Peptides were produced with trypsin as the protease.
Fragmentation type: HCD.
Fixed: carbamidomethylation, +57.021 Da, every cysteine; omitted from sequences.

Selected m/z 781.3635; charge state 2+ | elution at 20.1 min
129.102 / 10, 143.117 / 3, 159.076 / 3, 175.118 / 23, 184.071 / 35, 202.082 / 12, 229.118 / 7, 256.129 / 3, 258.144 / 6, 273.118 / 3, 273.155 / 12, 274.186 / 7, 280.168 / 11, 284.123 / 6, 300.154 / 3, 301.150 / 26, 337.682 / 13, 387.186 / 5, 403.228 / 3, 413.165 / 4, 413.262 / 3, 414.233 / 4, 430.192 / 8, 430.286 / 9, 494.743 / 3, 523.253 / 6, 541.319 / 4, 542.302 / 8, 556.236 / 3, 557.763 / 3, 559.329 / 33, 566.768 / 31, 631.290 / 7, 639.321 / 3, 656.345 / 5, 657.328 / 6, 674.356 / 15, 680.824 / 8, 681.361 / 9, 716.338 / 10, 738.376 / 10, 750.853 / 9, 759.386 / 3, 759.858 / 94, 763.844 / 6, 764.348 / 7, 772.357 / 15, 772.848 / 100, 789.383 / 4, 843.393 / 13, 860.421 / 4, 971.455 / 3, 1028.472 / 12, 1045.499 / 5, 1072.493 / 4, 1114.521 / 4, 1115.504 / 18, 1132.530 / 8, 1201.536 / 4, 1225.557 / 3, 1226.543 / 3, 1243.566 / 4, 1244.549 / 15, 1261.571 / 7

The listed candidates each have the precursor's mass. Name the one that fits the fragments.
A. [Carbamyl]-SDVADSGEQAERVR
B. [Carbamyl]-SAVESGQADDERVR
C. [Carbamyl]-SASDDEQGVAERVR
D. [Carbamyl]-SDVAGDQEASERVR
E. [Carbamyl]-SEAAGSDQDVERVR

B
Looking at matched b and y ions, we get 5 for A, 19 for B, 7 for C, 5 for D and 5 for E.

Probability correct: 99%
Ions assigned: 175.12 -> y1; 184.07 -> b2-H2O; 202.08 -> b2; 229.12 -> VE internal; 273.12 -> SGQ internal; 273.16 -> a3; 274.19 -> y2; 300.15 -> AVE internal; 301.15 -> b3; 387.19 -> AVES internal; 413.26 -> y3-NH3; 430.19 -> b4; 430.29 -> y3; 494.74 -> y8²⁺; 523.25 -> y9²⁺; 541.32 -> y4-H2O; 542.30 -> y4-NH3; 556.24 -> b6-H2O; 557.76 -> y10-H2O²⁺; 559.33 -> y4; 566.77 -> y10²⁺; 631.29 -> y11²⁺; 656.35 -> y5-H2O; 657.33 -> y5-NH3; 674.36 -> y5; 680.82 -> y12²⁺; 716.34 -> y13²⁺; 772.36 -> p-H2O²⁺; 772.85 -> p-NH3²⁺; 789.38 -> y6; 843.39 -> y7-NH3; 860.42 -> y7; 971.46 -> y8-NH3; 1028.47 -> y9-NH3; 1045.50 -> y9; 1114.52 -> y10-H2O; 1115.50 -> y10-NH3; 1132.53 -> y10; 1243.57 -> y11-H2O; 1244.55 -> y11-NH3; 1261.57 -> y11